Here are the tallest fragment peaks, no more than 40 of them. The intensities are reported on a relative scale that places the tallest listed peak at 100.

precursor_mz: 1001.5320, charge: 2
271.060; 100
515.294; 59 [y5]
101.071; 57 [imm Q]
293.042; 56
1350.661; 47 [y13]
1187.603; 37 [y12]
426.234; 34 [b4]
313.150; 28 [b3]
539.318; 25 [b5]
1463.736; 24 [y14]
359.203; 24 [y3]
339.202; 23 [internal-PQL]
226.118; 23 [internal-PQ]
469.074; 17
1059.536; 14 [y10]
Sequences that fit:
  SPQLLIYGATSLAD[Carbamidomethyl]GVPSR 0.35
Observed mass: 2001.049 Da

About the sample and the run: Source species: Rattus norvegicus. The sample: method: nanoLC-MS/MS, data-dependent acquisition, label-free. Peptides were generated by digestion with trypsin.